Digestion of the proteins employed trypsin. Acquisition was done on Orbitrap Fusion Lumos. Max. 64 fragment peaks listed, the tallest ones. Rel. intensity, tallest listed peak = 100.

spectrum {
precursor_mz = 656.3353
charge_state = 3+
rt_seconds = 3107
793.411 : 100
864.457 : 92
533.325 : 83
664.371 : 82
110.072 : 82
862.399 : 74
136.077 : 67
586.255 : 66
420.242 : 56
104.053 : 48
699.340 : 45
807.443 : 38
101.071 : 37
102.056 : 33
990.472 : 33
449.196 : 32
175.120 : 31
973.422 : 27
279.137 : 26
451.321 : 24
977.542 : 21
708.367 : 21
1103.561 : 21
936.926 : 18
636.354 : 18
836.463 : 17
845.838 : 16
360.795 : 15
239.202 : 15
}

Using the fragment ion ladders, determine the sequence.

With a charge of 3+, the precursor at m/z 656.3353 amounts to 1965.984 Da as a neutral molecule.

From a start of water plus a proton (19.018), the y ions read from the C-terminal end:
y1 175.120: +156.102 = R
y3 449.196: +274.076 = a gap that may be C(+57.02) + N (this step gives no order)
y4 586.255: +137.059 = H
y5 699.340: +113.085 = L/I
y6 862.399: +163.059 = Y
y7 990.472: +128.073 = Q
y8 1103.561: +113.089 = L/I
The gap from the last y ion to the whole peptide (MH+) is 863.43, which corresponds to a stretch of undetermined residues

Series: b; read from: N-terminus; start: a proton (1.007):
b1 420.242: +419.235 = D with the terminal +304.21
b2 533.325: +113.083 = L/I
b3 664.371: +131.046 = M
b4 793.411: +129.040 = E
b5 864.457: +71.046 = A
b6 977.542: +113.085 = L/I

Result: (tmtpro)-DLMEALQYLH<gap 274.076>R, incomplete where a mass is shown. L = Leu or Ile.

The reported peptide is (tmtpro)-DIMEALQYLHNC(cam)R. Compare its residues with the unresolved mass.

Gap 274.076 -> NC(cam) (274.074)
The peptide's calculated mass is 1965.973 Da.

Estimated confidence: very strong
Ions assigned: b4+ (793.41), b5+ (864.46), b2+ (533.33), b3+ (664.37), imm(H) (110.07), y6+ (862.40), imm(Y) (136.08), y4+ (586.26), b1+ (420.24), imm(M) (104.05), y5+ (699.34), imm(Q) (101.07), imm(E) (102.06), y7+ (990.47), y3+ (449.20), y1+ (175.12), y7-NH3+ (973.42), b6+ (977.54), y8+ (1103.56)